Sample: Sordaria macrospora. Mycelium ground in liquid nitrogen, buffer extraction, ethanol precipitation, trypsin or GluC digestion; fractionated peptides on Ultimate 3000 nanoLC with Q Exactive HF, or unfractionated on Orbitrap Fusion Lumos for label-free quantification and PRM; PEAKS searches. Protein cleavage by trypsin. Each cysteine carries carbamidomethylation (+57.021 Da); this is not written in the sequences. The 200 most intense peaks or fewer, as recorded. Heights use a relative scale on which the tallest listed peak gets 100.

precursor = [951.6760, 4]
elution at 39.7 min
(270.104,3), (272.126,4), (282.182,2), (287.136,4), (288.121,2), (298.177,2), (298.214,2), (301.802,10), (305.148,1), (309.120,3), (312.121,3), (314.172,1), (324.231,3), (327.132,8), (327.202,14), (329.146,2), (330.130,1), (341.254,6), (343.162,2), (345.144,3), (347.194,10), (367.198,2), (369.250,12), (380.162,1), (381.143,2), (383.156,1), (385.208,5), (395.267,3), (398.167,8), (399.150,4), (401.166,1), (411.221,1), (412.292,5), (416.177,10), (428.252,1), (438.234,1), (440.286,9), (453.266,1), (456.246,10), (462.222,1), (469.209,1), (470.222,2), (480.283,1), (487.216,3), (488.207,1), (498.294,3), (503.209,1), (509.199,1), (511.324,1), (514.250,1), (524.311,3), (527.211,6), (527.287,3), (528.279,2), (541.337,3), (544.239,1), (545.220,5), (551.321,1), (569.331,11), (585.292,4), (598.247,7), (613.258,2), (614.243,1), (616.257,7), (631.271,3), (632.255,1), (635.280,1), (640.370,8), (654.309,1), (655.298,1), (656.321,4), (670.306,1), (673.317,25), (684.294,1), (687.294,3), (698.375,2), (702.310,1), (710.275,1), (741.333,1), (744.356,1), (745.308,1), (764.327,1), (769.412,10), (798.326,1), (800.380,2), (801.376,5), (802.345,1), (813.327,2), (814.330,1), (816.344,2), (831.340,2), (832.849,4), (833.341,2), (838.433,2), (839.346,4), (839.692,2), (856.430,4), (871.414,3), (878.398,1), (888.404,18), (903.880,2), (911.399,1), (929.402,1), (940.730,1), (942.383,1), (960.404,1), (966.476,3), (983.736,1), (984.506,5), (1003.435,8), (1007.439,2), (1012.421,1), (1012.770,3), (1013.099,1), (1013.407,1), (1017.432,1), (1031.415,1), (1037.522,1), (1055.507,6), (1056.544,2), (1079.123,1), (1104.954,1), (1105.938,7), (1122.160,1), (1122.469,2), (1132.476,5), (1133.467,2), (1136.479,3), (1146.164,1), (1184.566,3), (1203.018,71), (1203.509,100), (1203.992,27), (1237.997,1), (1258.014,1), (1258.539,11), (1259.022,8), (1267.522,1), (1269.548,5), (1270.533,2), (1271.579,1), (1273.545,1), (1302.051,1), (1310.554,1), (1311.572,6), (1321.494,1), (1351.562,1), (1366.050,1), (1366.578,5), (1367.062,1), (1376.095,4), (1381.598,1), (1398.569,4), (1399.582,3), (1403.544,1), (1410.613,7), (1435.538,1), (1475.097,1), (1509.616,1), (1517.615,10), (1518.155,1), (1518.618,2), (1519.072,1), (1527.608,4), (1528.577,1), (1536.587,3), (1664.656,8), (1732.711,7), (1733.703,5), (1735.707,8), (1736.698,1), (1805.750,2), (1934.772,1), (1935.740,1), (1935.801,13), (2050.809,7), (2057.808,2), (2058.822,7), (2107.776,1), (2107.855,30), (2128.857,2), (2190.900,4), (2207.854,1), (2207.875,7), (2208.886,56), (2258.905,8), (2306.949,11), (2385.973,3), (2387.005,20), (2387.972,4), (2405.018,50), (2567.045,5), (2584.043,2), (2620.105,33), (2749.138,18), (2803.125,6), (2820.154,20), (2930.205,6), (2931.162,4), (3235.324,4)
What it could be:
#1 ALALAEAESQAESQPVTGDEAAHEEHEDSGAPNDAEK: 99%
Modifications: none
Precursor error: +1.9 ppm
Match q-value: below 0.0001
Protein: Uncharacterized protein (SMACR_03978, A0A8S9A0S3)
Protein positions: 77-113
Protein's organism: Sordaria macrospora
Neutral mass: 3802.675 Da
Residues the ladder does not order: A1-L4, S13-Q14, P15-V16, P32-N33, A35-K37
What each peak is: {"347.194": "y3 +AEK", "462.222": "y4 +D", "673.317": "y6 +PN", "744.356": "y7 +A", "801.376": "y8 +G", "888.404": "y9 +S", "1003.435": "y10 +D", "1132.476": "y11 +E", "1269.548": "y12 +H", "635.280": "y12^2+", "1398.569": "y13 +E", "1527.608": "y14 +E", "764.327": "y14^2+", "1664.656": "y15 +H", "832.849": "y15^2+", "1735.707": "y16 +A", "903.880": "y17^2+ +A", "1935.801": "y18 +E", "2050.809": "y19 +D", "2107.855": "y20 +G", "2208.886": "y21 +T", "1104.954": "y21^2+", "2405.018": "y23 +PV", "1203.018": "y23^2+", "802.345": "y23^3+", "2620.105": "y25 +SQ", "1310.554": "y25^2+", "2749.138": "y26 +E", "2820.154": "y27 +A", "1410.613": "y27^2+", "940.730": "y27^3+", "1518.155": "y29^2+ +SQ", "1012.421": "y29^3+", "3235.324": "y31 +AE", "1079.123": "y31^3+", "369.250": "b4", "440.286": "b5 +A", "569.331": "b6 +E", "640.370": "b7 +A", "769.412": "b8 +E", "856.430": "b9 +S", "984.506": "b10 +Q", "1184.566": "b12 +AE", "655.298": "y6-H2O", "1509.616": "y14-H2O", "2190.900": "y21-H2O", "2387.005": "y23-H2O", "2387.972": "y23-NH3", "1258.014": "y24-H2O^2+", "1258.539": "y24-NH3^2+", "1302.051": "y25-NH3^2+", "1366.050": "y26-H2O^2+", "1366.578": "y26-NH3^2+", "2803.125": "y27-NH3", "2930.205": "y28-H2O", "2931.162": "y28-NH3", "551.321": "b6-H2O", "838.433": "b9-H2O", "966.476": "b10-H2O", "1037.522": "b11-H2O", "341.254": "a4", "412.292": "a5", "541.337": "a6", "272.126": "internal-AEA", "287.136": "internal-SQA", "288.121": "internal-AES", "298.177": "internal-PVT", "298.214": "internal-LAL", "312.121": "internal-EAE-H2O", "314.172": "internal-LAE", "327.132": "internal-PND", "329.146": "internal-QAE", "330.130": "internal-EAE", "345.144": "internal-ESQ", "385.208": "internal-ALAE", "398.167": "internal-APND", "401.166": "internal-AEAE", "416.177": "internal-AESQ", "470.222": "internal-PVTGD", "527.211": "internal-PNDAE", "1203.509": "y23^2+ isotope", "1399.582": "y13 isotope", "1736.698": "y16 isotope"}